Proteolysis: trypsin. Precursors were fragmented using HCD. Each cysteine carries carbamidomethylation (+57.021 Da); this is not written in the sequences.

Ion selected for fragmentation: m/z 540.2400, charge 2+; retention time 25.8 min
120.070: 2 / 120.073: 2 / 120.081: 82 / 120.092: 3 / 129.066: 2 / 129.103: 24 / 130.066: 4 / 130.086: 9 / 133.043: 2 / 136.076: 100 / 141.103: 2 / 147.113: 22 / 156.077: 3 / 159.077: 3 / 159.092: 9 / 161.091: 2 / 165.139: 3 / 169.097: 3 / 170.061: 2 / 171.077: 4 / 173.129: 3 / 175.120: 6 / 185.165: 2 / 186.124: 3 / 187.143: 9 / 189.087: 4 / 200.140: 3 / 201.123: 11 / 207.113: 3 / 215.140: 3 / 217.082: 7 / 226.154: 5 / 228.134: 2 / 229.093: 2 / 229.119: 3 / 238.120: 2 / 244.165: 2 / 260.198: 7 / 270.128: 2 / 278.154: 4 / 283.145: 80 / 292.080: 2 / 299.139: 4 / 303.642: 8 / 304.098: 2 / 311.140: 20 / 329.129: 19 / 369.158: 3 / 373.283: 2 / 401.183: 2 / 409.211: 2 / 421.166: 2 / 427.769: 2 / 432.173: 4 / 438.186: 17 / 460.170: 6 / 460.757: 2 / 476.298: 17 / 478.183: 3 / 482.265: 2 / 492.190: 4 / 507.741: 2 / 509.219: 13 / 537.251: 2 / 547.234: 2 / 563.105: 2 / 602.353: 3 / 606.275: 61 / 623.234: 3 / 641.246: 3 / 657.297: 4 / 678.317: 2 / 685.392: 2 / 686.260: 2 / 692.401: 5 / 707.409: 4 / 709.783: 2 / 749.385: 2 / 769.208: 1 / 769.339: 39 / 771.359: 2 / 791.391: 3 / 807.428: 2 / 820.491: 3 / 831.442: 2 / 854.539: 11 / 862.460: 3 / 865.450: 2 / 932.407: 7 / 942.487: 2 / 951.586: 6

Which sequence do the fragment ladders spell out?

From precursor m/z 540.2400 and charge 2+, the neutral mass comes to 1078.465 Da.

y ions, from the C-terminus, starting at water plus a proton (19.018):
y1 147.113: +128.095 = K
y2 278.154: +131.041 = M
y3 438.186: +160.032 = C(+57.02)
y4 509.219: +71.033 = A
y5 606.275: +97.056 = P
y6 769.339: +163.064 = Y
y7 932.407: +163.068 = Y
From: last y ion; to: whole peptide (MH+); difference: 147.07 = F

The matched peptide reads FYYPACMK and has a calculated mass of 1078.462 Da.

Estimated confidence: 99%
Labelled peaks: y1 at 147.113 | y2 at 278.154 | y3 at 438.186 | y4 at 509.219 | y5 at 606.275 | y5++ at 303.642 | y6 at 769.339 | y7 at 932.407 | b2 at 311.140 | y1-H2O at 129.103 | y1-NH3 at 130.086 | y4-NH3 at 492.190 | a2 at 283.145 | int PA-CO at 141.103 | int PA at 169.097 | int CM at 292.080 | int PAC at 329.129 | int PACM at 460.170 | immonium F at 120.081 | immonium C(cam) at 133.043 | immonium Y at 136.076
Likely co-fragmented peptide: KPPVDGIILK [z=2] - b2 at 226.154 | y2 at 260.198 | y3 at 373.283 | b7 at 707.409 | b8 at 820.491 | y8 at 854.539 | y9 at 951.586